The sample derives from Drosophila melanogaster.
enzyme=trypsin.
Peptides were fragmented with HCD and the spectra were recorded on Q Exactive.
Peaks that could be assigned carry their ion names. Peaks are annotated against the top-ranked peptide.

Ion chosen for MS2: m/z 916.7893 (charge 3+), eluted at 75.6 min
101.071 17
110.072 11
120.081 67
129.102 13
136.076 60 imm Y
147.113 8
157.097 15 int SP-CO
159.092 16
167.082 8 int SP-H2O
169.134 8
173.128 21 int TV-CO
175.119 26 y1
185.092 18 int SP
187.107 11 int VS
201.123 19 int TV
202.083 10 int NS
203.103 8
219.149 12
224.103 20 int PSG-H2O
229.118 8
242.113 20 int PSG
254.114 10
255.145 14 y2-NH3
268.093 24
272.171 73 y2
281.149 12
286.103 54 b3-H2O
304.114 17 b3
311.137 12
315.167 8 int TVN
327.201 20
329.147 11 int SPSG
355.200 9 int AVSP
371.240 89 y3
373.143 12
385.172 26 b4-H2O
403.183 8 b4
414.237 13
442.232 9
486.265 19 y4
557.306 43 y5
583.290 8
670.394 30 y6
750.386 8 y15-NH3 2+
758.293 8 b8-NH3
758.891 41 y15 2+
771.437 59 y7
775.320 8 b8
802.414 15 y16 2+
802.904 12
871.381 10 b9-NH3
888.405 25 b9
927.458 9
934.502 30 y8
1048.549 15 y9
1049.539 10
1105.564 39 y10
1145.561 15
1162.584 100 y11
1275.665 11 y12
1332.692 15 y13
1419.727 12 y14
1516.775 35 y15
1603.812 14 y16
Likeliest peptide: DSTVNSGNISAVSPSGLGGNYTLADVPR
Match probability: 99%
Monoisotopic mass: 2747.3362 Da | Cleavages seen: 20 of 27 | Neutral mass: 2747.346 Da | Residues whose order the peaks leave open: D1-T3, N5-N8, S10-V12